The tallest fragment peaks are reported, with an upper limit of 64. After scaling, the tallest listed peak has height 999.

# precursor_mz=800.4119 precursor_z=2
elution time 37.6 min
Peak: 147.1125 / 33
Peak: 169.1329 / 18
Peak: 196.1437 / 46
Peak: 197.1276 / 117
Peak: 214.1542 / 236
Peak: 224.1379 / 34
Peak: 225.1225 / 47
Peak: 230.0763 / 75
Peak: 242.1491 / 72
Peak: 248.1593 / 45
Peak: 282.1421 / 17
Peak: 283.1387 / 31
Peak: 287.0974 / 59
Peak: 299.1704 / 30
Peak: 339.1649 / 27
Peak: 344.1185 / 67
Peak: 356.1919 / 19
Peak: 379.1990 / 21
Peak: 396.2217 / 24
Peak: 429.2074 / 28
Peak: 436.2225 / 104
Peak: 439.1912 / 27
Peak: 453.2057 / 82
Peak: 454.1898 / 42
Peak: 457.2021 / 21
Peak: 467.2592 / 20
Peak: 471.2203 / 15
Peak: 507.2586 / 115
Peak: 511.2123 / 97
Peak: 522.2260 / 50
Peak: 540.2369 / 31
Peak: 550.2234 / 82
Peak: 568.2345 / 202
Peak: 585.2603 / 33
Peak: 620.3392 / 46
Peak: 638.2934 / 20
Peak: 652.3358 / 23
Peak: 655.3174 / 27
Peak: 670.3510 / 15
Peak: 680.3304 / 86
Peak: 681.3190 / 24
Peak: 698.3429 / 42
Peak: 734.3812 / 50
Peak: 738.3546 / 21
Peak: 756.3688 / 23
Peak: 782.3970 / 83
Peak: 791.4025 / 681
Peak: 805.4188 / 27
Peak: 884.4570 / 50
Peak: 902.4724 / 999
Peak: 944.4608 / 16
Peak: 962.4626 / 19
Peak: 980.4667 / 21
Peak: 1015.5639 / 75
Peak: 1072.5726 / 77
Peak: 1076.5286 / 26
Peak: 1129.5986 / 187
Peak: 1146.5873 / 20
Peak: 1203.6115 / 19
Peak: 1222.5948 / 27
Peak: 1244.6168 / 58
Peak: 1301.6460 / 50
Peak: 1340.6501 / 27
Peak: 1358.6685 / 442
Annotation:
147.1125,y1
248.1593,y2
379.1990,y3
436.2225,y4
507.2586,y5
620.3392,y6
734.3812,y7
805.4188,y8
902.4724,y9
1015.5639,y10
1072.5726,y11
1129.5986,y12
1244.6168,y13
1301.6460,y14
1358.6685,y15
242.1491,b2
299.1704,b3
356.1919,b4
471.2203,b5
585.2603,b7
698.3429,b8
980.4667,b11
884.4570,y9-H2O
1340.6501,y15-H2O
224.1379,b2-H2O
225.1225,b2-NH3
282.1421,b3-NH3
339.1649,b4-NH3
453.2057,b5-H2O
454.1898,b5-NH3
511.2123,b6-NH3
568.2345,b7-NH3
680.3304,b8-H2O
681.3190,b8-NH3
962.4626,b11-H2O
1076.5286,b12-NH3
1146.5873,b13-H2O
1203.6115,b14-H2O
214.1542,a2
670.3510,a8
791.4025,parent-H2O^2
230.0763,int(GGD)
283.1387,int(PAN)
287.0974,int(GGDG)
396.2217,int(LPAN)
467.2592,int(PANLA)
Putative peptide: QIGGDGGLPANLAGMTK, probability 0.99
PTMs: none; Mass error: +0.4 ppm; Matched intensity: 86%; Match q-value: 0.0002; Protein: ESP1 (AXX17_At1g68120, A0A178W8Y4); Position in protein: 5-21

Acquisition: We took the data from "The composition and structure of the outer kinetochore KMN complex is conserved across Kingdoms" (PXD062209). The sample is from Arabidopsis thaliana. The proteins were cleaved with trypsin. The experiment used Q Exactive as its mass spectrometer.